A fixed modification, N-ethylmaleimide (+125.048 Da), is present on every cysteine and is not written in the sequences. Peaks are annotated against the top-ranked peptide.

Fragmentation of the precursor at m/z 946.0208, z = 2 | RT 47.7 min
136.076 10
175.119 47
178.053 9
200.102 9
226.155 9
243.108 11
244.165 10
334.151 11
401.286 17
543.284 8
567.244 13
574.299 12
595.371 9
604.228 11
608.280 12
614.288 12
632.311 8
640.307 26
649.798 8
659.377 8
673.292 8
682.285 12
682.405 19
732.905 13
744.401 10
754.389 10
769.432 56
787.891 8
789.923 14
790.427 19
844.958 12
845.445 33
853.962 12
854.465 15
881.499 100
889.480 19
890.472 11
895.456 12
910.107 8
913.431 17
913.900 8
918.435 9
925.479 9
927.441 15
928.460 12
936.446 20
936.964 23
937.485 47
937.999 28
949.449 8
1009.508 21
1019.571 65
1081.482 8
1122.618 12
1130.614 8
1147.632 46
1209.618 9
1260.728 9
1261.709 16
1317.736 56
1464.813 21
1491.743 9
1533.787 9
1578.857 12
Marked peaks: [(175.12, "y1 +R"), (401.29, "y3 +LL"), (595.37, "y5 +GH"), (682.41, "y6 +S"), (769.43, "y7 +S"), (1019.57, "y9 +HL"), (1147.63, "y10 +Q"), (1260.73, "y11 +L"), (1317.74, "y12 +G"), (659.38, "y12^2"), (1464.81, "y13 +F"), (732.91, "y13^2"), (1578.86, "y14 +N"), (789.92, "y14^2"), (853.96, "y15^2 +Q"), (889.48, "y16^2 +A"), (574.30, "b5"), (744.40, "b7 +GL"), (1009.51, "b9 +QH"), (1122.62, "b10 +L"), (1209.62, "b11 +S"), (1130.61, "y10-NH3"), (844.96, "y15-H2O^2"), (845.45, "y15-NH3^2"), (614.29, "b6-NH3"), (854.47, "b8-H2O"), (200.10, "AQ internal"), (243.11, "QN internal"), (790.43, "y14^2+i")]
Top candidate: IAQNFGLQHLSSGHLLR
Match confidence: secure
PTMs: none
Formula: C84H135N27O23
Source protein: Adenylate kinase 4, mitochondrial (Ak4, Q9WUS0)
Species: Rattus norvegicus
Neutral mass: 1890.027 Da
Residues whose order the peaks leave open: G13-H14

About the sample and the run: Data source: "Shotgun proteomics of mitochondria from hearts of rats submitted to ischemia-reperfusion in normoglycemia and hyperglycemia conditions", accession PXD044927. Organism(s): Rattus norvegicus. Experimental condition: material: cardiac mitochondria; treatment: ex vivo ischemia-reperfusion; medium: hyperglycemic Krebs-Henseleit buffer. Digestion: trypsin. The data come from Q Exactive HF.